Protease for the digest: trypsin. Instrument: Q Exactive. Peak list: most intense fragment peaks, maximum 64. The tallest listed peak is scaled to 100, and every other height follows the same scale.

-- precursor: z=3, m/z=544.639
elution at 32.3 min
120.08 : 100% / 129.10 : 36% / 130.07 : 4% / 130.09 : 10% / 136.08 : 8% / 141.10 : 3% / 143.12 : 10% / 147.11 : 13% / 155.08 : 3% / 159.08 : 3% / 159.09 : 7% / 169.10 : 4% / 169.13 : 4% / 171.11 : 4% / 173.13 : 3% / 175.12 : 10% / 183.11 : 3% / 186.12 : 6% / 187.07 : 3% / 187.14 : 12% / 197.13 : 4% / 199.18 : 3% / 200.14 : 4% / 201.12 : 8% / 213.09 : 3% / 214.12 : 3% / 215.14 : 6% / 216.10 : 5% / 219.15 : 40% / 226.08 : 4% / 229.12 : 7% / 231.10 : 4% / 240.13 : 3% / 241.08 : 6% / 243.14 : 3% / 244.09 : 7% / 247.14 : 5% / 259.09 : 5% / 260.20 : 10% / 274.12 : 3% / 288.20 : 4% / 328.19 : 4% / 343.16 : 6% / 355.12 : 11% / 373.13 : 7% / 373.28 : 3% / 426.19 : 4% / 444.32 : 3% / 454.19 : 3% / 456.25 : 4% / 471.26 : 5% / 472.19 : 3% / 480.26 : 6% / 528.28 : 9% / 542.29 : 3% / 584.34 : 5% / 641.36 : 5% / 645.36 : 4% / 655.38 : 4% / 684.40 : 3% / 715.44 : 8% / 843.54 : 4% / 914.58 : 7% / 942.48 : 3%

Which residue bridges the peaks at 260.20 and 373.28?
The gap is 113.08, which matches leucine or isoleucine (L/I), residue mass 113.08.

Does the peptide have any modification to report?
No, none.

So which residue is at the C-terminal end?
K = lysine.

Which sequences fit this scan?
#1 FVEENVAKGDVALLK, 99%

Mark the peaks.
120.08,immonium F
129.10,y1-H2O
130.09,y1-NH3
143.12,internal VA-CO
147.11,y1
171.11,internal VA
186.12,internal KG
187.14,y3++
200.14,internal AK
201.12,internal VE-CO
214.12,internal NV
216.10,internal EN-CO
219.15,a2
226.08,internal EN-H2O
229.12,internal VE
231.10,internal EE-CO
241.08,internal EE-H2O
244.09,internal EN
247.14,b2
259.09,internal EE
260.20,y2
343.16,internal ENV
355.12,internal EEN-H2O
373.13,internal EEN
373.28,y3
444.32,y4
715.44,y7
914.58,y9

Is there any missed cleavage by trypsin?
Cleavage was missed after K8, for a total of 1.

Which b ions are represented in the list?
b2.